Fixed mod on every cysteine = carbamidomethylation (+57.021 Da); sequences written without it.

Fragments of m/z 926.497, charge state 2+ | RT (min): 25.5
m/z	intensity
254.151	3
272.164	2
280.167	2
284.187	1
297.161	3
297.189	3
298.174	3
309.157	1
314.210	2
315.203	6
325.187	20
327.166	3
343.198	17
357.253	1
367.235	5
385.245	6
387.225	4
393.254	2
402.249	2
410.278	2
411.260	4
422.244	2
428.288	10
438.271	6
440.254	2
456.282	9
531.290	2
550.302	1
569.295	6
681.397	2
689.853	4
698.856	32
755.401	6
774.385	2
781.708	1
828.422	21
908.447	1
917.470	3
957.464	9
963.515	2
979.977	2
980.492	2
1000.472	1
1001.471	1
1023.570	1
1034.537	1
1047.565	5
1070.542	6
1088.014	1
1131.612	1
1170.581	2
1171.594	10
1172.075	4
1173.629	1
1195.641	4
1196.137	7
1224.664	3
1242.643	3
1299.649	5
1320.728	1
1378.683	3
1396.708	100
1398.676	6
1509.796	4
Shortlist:
  AASLLPGATLEPAEEGAVR, 99%
Molecular formula: C80H134N22O28 | Backbone bonds with an ion: 10 of 18 | Protein: DNA-binding transcriptional regulator (BHS09_06705, A0AAE6FWW3) | Protein positions: 268-286 | Species: Myxococcus xanthus | Neutral mass: 1850.979 Da
Peak labels:
314.210 int SLL
315.203 a(4)
325.187 b(4)-H2O
327.166 int PGAT
343.198 b(4)
385.245 int ASLL
402.249 y(4)
411.260 int SLLP
428.288 a(5)
438.271 b(5)-H2O
440.254 int PGATL
456.282 b(5)
531.290 y(5)
569.295 int PGATLE
681.397 b(8)
689.853 y(14)-H2O 2+
698.856 y(14) 2+
755.401 y(15) 2+
828.422 y(8)
957.464 y(9)
1070.542 y(10)
1171.594 y(11)
1242.643 y(12)
1299.649 y(13)
1378.683 y(14)-H2O
1396.708 y(14)
1509.796 y(15)

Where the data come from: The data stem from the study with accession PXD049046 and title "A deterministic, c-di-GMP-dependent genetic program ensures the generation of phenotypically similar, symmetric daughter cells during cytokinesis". Sample: Myxococcus xanthus. Experimental condition: material: cells; treatment: biotin 100 µM and cephalexin 35 µg/ml; time: 4 h; medium: 1% CTT liquid medium; extract: streptavidin enrichment of biotinylated proteins, on-bead tryptic digest. The proteins underwent trypsin digestion. The peptide ions were fragmented by HCD; the mass spectrometer was Orbitrap Exploris 480.